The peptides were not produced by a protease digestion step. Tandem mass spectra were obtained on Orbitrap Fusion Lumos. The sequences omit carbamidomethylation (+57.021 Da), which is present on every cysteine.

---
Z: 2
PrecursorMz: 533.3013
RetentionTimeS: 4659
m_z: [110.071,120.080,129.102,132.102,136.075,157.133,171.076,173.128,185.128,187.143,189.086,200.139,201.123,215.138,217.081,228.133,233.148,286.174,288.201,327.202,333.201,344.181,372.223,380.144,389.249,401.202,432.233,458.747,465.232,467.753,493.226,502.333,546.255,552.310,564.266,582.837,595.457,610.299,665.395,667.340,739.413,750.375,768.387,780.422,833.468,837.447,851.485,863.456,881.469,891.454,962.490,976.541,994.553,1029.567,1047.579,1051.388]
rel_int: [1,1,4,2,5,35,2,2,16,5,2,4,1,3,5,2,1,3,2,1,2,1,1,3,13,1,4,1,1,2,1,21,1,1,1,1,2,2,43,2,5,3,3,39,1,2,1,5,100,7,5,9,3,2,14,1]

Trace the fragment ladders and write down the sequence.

Precursor at m/z 533.3013 and 2+, hence neutral mass 1064.588 Da.

y ions: C-terminus first, starting mass water plus a proton (19.018):
y1 132.102: +113.084 = L/I
y2 288.201: +156.099 = R
y3 389.249: +101.048 = T
y4 502.333: +113.084 = L/I
y5 665.395: +163.062 = Y
y6 780.422: +115.027 = D
y7 881.469: +101.047 = T
y8 994.553: +113.084 = L/I
Whole peptide (MH+) minus the last y ion: 71.04 = A

Beginning at a proton (1.007), read the b ions from the N-terminus:
b2 185.128: +184.121 = maybe A + L/I; order not shown
b3 286.174: +101.046 = T
b4 401.202: +115.028 = D
b5 564.266: +163.064 = Y

Assigned peptide ALTDYITRL, theoretical mass 1064.587 Da. The masses do not tell L from I, so that choice is not read from the ladders.

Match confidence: very high
What each peak is:
132.102 → y1+
288.201 → y2+
389.249 → y3+
502.333 → y4+
665.395 → y5+
333.201 → y5++
780.422 → y6+
881.469 → y7+
994.553 → y8+
185.128 → b2+
286.174 → b3+
401.202 → b4+
564.266 → b5+
467.753 → b8++
372.223 → y3-NH3+
863.456 → y7-H2O+
432.233 → y7-H2O++
976.541 → y8-H2O+
546.255 → b5-H2O+
458.747 → b8-H2O++
157.133 → a2+
187.143 → internal LT-CO
189.086 → internal TD-CO
215.138 → internal LT
217.081 → internal TD
380.144 → internal TDY
493.226 → internal LTDY
136.075 → imm Y